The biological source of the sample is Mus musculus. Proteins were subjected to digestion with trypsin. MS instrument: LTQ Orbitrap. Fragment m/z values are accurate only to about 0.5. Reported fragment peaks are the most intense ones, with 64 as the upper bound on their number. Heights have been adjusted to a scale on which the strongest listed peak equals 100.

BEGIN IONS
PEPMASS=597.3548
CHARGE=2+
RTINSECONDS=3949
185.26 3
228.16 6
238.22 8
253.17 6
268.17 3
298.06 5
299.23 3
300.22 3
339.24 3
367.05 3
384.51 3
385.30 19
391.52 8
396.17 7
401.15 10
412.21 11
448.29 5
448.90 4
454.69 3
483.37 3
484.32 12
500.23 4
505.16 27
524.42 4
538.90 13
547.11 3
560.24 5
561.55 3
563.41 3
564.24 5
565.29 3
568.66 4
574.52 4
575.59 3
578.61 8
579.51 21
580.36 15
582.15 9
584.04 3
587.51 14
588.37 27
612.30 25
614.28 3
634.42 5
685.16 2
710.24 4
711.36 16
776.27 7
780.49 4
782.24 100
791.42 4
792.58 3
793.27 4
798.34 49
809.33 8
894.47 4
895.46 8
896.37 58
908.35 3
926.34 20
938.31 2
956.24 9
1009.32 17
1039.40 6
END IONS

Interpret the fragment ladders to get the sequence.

In neutral form, the 2+ precursor at m/z 597.3548 has a mass of 1192.695 Da.

Start at 19.018 (water plus a proton) and follow the y series from the C-terminus:
y 401.15: +382.13 = a gap that this step does not resolve
y 500.23: +99.08 = V
y 614.28: +114.05 = N
y 685.16: +70.88 = A
y 782.24: +97.08 = P
y 896.37: +114.13 = N
y 1009.32: +112.95 = L/I
What is left from the last y ion to MH+: 184.38 = possibly A + L/I, or P + S (order not shown)

b series (read from the N-terminus; start 1.007, a proton):
b 298.06: +297.05 = possibly C(+57.02) + H (order not shown)
b 412.21: +114.15 = N
b 793.27: +381.06 = a gap that this step does not resolve
b 894.47: +101.20 = T
Spacing between the final b ion and MH+ minus water: 281.22 = a gap that this step does not resolve

Partial sequence: [184.38]LNPANVT[281.22]. L = Leu or Ile.

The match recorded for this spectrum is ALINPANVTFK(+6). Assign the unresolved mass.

AL weighs 184.121, for the gap of 184.38.
FK(+6) weighs 281.184, for the gap of 281.22.
Calculated mass 1192.691 Da; observed 1192.695 Da.

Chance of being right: 99%
Assigned peaks: 401.15 -> y3; 500.23 -> y4; 614.28 -> y5; 685.16 -> y6; 782.24 -> y7; 896.37 -> y8; 1009.32 -> y9; 505.16 -> y9++; 298.06 -> b3; 412.21 -> b4; 793.27 -> b8; 894.47 -> b9; 776.27 -> b8-NH3; 588.37 -> precursor-H2O++